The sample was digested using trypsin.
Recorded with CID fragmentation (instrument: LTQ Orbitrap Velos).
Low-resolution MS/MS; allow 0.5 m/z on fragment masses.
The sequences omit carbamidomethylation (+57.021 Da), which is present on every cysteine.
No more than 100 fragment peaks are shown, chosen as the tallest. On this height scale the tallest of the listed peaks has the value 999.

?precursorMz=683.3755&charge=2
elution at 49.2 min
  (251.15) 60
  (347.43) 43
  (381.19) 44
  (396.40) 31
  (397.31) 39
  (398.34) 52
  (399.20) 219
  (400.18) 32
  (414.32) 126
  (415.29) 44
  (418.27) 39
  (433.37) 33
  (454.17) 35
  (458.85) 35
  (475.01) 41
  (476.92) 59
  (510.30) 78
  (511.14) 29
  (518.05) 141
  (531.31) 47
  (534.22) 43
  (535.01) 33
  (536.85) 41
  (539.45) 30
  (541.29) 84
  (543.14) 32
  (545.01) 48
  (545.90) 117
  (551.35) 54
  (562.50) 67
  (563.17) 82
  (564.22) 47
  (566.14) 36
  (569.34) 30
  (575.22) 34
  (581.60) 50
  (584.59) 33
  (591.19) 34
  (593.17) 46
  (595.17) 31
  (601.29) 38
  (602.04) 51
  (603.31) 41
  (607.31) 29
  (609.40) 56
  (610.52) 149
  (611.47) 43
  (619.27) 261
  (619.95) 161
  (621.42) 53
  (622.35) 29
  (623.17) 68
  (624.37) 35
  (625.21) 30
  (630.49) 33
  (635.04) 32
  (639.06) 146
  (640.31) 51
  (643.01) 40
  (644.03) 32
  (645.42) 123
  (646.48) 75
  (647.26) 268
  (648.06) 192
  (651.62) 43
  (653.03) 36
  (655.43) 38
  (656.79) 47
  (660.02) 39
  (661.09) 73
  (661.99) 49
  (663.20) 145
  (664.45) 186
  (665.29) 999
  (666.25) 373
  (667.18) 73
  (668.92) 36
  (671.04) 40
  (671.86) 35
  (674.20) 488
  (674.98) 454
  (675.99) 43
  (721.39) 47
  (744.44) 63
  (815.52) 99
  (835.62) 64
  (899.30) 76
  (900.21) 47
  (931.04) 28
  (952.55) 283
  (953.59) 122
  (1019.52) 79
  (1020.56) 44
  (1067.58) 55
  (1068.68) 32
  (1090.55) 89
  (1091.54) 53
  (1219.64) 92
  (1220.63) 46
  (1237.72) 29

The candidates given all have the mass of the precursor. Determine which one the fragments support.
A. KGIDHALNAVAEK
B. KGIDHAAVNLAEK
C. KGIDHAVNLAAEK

KGIDHAVNLAAEK, choice C. Matched b and y ions per candidate: 19 for A, 21 for B and 25 for C.

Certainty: 99%
Fragment ions: 397.31 is b4-NH3, 414.32 is b4, 415.29 is b4 iso1, 418.27 is y4, 531.31 is y5, 545.90 is b11++, 551.35 is b5, 610.52 is b12++ or y12-H2O++, 619.27 is y12++, 645.42 is y6, 674.20 is precursor-H2O++, 721.39 is b7, 744.44 is y7, 815.52 is y8, 835.62 is b8, 952.55 is y9, 953.59 is y9 iso1, 1019.52 is b10, 1020.56 is b10 iso1, 1067.58 is y10, 1068.68 is y10 iso1, 1090.55 is b11, 1091.54 is b11 iso1, 1219.64 is b12, 1237.72 is y12